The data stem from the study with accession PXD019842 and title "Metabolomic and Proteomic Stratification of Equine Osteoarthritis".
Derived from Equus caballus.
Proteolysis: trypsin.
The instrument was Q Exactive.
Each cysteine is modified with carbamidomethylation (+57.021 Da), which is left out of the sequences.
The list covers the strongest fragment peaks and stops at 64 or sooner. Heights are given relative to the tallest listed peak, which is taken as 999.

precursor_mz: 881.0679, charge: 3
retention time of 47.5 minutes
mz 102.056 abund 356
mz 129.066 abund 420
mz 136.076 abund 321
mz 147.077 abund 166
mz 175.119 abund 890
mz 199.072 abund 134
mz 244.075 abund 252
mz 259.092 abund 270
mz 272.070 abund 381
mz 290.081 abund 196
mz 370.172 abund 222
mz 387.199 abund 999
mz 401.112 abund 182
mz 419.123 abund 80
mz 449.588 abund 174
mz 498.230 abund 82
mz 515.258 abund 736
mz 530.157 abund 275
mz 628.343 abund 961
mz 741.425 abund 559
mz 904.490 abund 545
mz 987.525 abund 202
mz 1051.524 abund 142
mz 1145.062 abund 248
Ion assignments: 175.119 (y1); 387.199 (y3); 515.258 (y4); 628.343 (y5); 741.425 (y6); 904.490 (y7); 1051.524 (y8); 290.081 (b2); 419.123 (b3); 370.172 (y3-17); 498.230 (y4-17); 987.525 (y8-64); 272.070 (b2-18); 401.112 (b3-18); 530.157 (b4-18); 102.056 (a1); 259.092 (int(EE)); 136.076 (Y immonium)
Hits: {"ECEEVIRNGGETSEM[Oxidation]YLIQPDR": "90%"}
Modified residues: oxidation on M15 | Calculated monoisotopic mass: 2640.1796 Da | Intensity explained: 84% | Backbone bonds with an ion: 9 of 21 | Observed mass: 2640.182 Da